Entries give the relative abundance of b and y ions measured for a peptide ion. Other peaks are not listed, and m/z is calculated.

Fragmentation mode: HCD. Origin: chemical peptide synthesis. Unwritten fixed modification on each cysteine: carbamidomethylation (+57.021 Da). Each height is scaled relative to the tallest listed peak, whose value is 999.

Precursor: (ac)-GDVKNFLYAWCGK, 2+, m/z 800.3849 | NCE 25
147.1128: 130 <y1>
204.1343: 360 <y2>
215.0663: 60 <b2>
314.1347: 619 <b3>
364.1649: 769 <y3>
442.2296: 80 <b4>
550.2442: 569 <y4>
556.2726: 290 <b5>
621.2814: 689 <y5>
643.8212: 619 <y10^2+>
693.3553: 939 <y11^2+>
703.3409: 200 <b6>
784.3447: 809 <y6>
816.4250: 130 <b7>
897.4287: 450 <y7>
979.4883: 70 <b8>
1044.4972: 400 <y8>
1050.5255: 160 <b9>
1158.5400: 999 <y9>
1236.6047: 60 <b10>
1286.6350: 240 <y10>

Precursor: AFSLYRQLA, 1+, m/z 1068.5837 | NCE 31
219.1128: 190 <b2>
306.1448: 709 <b3>
419.2289: 250 <b4>
487.2987: 260 <y4>
738.3933: 999 <b6>
866.4519: 380 <b7>
979.5359: 390 <b8>
997.5466: 739 <y8>

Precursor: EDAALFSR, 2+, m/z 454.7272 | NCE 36
175.1190: 340 <y1>
245.0768: 230 <b2>
261.6554: 10 <y4^2+>
262.1510: 340 <y2>
316.1139: 80 <b3>
409.2194: 999 <y3>
522.3035: 899 <y4>
593.3406: 509 <y5>
664.3777: 400 <y6>
779.4046: 100 <y7>

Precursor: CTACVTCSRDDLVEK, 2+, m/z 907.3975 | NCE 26
147.1128: 250 <y1>
262.0856: 410 <b2>
276.1554: 999 <y2>
333.1227: 150 <b3>
375.2238: 260 <y3>
488.3079: 749 <y4>
493.1534: 160 <b4>
603.3348: 509 <y5>
720.2892: 260 <b12^2+>
769.8234: 160 <b13^2+>
776.8583: 390 <y13^2+>
834.3447: 569 <b14^2+>
1121.5255: 150 <y9>
1211.4602: 200 <b10>
1222.5732: 569 <y10>
1326.4872: 240 <b11>
1439.5712: 200 <b12>
1538.6396: 649 <b13>

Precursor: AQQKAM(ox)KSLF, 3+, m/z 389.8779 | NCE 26
166.0863: 948 <y1>
200.1030: 666 <b2>
279.1703: 102 <y2>
356.6885: 26 <y6^2+>
366.2024: 230 <y3>
420.7360: 307 <y7^2+>
445.2317: 77 <b8^2+>
484.7653: 999 <y8^2+>
494.2973: 128 <y4>
548.7946: 359 <y9^2+>
641.3327: 102 <y5>
712.3698: 256 <y6>
840.4648: 102 <y7>

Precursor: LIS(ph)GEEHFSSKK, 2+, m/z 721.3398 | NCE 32
147.1128: 999 <y1>
227.1754: 340 <b2>
275.2078: 270 <y2>
362.2398: 140 <y3>
394.1738: 210 <b3>
449.2718: 699 <y4>
596.3402: 450 <y5>
733.3992: 350 <y6>
862.4418: 669 <y7>
991.4843: 220 <y8>
1048.5059: 639 <y9>

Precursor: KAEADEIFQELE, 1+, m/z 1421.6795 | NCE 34
148.0604: 20 <y1>
200.1394: 60 <b2>
261.1445: 10 <y2>
329.1819: 150 <b3>
400.2191: 170 <b4>
515.2460: 519 <b5>
644.2886: 679 <b6>
665.3141: 30 <y5>
757.3727: 999 <b7>
904.4411: 500 <b8>
1032.4996: 300 <b9>
1161.5422: 370 <b10>
1274.6263: 180 <b11>